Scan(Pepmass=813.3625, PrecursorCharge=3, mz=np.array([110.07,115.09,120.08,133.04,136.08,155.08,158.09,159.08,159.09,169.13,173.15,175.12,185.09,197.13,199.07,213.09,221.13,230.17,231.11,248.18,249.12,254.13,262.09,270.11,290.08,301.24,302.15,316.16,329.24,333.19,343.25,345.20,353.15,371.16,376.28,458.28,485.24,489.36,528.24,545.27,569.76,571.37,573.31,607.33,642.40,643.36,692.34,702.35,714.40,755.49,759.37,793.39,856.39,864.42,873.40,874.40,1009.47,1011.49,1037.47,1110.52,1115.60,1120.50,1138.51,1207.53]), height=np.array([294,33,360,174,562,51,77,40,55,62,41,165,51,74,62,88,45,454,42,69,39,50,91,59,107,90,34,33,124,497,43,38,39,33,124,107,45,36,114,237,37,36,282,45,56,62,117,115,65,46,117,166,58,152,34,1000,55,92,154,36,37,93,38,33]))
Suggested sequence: [TMT6plex]-VEDEGN[Deamidated]YTC[Carbamidomethyl]EFATFPN[Deamidated]GTR
P(correct): 0.99
Alternatives: nothing close
Modified residues: a TMT 6/10/11-plex tag on the N-terminus, deamidation on N6, carbamidomethylation on C9 and deamidation on N16
Formula: C102[13C]4H153N24[15N]O39S
Calculated mass: 2437.0583 Da
Mass error: +3.0 ppm
Intensity explained: 79%
Cleavages seen: 15 of 18
Protein match: Nectin-2 (Nectin2, P32507)
Protein positions: 123-141
Taxon: Mus musculus
Precursor neutral mass: 2437.066 Da
Identified fragments:
b6: 874.40
immonium Y: 136.08
y3: 333.19
tag ion: 230.17
immonium F: 120.08
b3: 573.31
y5: 545.27
immonium C(cam): 133.04
y7: 793.39
y1: 175.12
b7: 1037.47
y8: 864.42
b1: 329.24
b5: 759.37
y6: 692.34
b4: 702.35
y5-NH3: 528.24
C[Carbamidomethyl]E internal: 290.08
b2: 458.28
b8-H2O: 1120.50
y9: 1011.49
TC[Carbamidomethyl] internal: 262.09
a1: 301.24
PN[Deamidated] internal: 213.09
y1-NH3: 158.09
PN[Deamidated]G internal: 270.11
b6-H2O: 856.39
a7: 1009.47
PN[Deamidated]-CO internal: 185.09
TF-CO internal: 221.13
TF-H2O internal: 231.11
GT internal: 159.08
TF internal: 249.12
b8: 1138.51
a8: 1110.52
y3-NH3: 316.16
PN[Deamidated]GT internal: 371.16

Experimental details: Species sampled: Mus musculus. The sample: strain: C57BL/6J; material: pancreatic islets.